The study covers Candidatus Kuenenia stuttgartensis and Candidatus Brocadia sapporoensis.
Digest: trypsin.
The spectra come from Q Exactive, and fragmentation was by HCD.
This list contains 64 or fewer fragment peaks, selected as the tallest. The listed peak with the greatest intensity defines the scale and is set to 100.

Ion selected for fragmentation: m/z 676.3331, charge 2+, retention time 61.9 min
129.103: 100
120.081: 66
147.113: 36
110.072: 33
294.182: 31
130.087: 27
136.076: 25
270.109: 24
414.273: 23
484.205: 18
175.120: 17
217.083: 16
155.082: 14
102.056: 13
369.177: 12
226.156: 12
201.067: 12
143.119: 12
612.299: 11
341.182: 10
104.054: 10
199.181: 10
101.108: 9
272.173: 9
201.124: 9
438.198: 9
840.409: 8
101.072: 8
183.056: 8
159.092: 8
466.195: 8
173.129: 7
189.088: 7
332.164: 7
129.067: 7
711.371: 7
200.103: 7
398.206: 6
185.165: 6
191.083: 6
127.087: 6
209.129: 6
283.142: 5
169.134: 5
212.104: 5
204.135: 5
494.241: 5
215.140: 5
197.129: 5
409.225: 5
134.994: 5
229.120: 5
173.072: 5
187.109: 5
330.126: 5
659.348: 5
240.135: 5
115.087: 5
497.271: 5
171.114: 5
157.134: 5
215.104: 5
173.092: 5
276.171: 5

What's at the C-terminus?
Lysine, written K.

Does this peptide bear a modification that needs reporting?
Yes, it bears dioxidation on W9.

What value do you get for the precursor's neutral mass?
From (m/z − 1.00728) × 2 we get 1350.652 Da.

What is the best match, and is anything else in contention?
KPGDVDVEW[Dioxidation]FK
Conf.: good, 90%

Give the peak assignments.
101.11 = a1 | 102.06 = imm. E | 120.08 = imm. F | 129.10 = y1-H2O | 130.09 = y1-NH3 | 147.11 = y1 | 159.09 = imm. W | 209.13 = b2-NH3 | 226.16 = b2 | 240.14 = b5-H2O++ | 270.11 = internal PGD | 276.17 = y2-H2O | 294.18 = y2 | 369.18 = internal PGDV | 398.21 = b4 | 484.21 = internal PGDVD | 494.24 = y3-H2O | 497.27 = b5 | 612.30 = b6 | 711.37 = b7 | 840.41 = b8

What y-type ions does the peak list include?
y1 and y2.

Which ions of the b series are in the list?
b2, b4, b5, b6, b7 and b8.